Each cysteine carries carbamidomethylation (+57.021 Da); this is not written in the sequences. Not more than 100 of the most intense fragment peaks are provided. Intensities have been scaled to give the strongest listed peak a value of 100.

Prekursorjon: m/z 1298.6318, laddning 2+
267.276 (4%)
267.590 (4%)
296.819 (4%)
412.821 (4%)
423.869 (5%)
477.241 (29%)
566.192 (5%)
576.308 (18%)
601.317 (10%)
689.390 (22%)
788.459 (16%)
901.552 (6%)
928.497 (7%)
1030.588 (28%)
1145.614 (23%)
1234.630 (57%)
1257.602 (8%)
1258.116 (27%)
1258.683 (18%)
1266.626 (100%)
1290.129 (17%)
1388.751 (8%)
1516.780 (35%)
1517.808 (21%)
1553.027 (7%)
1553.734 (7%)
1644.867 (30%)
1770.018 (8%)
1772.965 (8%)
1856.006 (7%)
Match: VM[Oxidation]EDADM[Oxidation]KKEEIDEIVLVGGSTR
Confidence: near certain
Mods: oxidation on M2 and oxidation on M7; Elemental formula: C107H182N28O42S2; Error: +3.2 ppm; Share of listed intensity explained: 63%; Bonds covered: 11 of 22; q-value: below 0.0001; Residues the ladder does not order: V1-M7, G19-R23
Peaks accounted for:
ion	m/z
y5	477.241
y6	576.308
y7	689.390
y8	788.459
y9	901.552
y10	1030.588
y11	1145.614
y12	1258.683
prec-CH4SO^2	1266.626
y14	1516.780
y15	1644.867
y16	1772.965
y17-CH4SO	1856.006

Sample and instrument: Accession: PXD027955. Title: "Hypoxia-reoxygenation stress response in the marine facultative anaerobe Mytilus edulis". The sample material stems from Mytilus edulis. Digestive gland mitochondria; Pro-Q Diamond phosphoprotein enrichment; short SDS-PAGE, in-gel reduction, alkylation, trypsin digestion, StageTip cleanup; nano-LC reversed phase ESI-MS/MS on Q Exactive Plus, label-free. Sample conditions: material: digestive gland mitochondria; extract: phosphoprotein enrichment; treatment: hypoxia-reoxygenation (10 min anoxia, 15 min reoxygenation). The digestion used trypsin.